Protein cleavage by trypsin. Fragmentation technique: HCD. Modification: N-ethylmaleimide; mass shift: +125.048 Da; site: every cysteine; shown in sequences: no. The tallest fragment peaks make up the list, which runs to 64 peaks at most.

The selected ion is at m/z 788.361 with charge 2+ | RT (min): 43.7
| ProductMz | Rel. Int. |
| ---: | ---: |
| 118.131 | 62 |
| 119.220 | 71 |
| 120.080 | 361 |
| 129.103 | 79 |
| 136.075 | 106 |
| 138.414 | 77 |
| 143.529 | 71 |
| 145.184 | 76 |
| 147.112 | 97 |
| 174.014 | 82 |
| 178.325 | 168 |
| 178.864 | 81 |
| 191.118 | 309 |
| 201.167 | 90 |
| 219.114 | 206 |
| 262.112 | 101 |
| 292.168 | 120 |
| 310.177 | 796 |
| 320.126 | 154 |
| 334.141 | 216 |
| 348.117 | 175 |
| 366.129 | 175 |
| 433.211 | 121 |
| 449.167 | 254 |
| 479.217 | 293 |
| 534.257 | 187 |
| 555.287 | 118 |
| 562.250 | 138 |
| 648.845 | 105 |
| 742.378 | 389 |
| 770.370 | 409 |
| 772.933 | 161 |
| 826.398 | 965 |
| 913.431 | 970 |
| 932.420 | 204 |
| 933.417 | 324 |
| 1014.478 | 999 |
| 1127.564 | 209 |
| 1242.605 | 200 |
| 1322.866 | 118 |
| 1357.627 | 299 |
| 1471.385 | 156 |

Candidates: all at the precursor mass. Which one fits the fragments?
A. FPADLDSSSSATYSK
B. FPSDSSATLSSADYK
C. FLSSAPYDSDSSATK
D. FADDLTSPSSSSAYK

Result: D, FADDLTSPSSSSAYK. Series b and y, matched ions: 1 for A, 2 for B, 1 for C and 13 for D.

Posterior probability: 99%
Annotation:
* 1014.478 = y10
* 913.431 = y9
* 826.398 = y8
* 310.177 = y2
* 120.080 = imm(F)
* 191.118 = a2
* 1357.627 = y13
* 449.167 = b4
* 334.141 = b3
* 1127.564 = y11
* 219.114 = b2
* 1242.605 = y12
* 534.257 = a5
* 562.250 = b5
* 292.168 = y2-H2O
* 555.287 = y5
* 136.075 = imm(Y)
* 147.112 = y1
* 129.103 = y1-H2O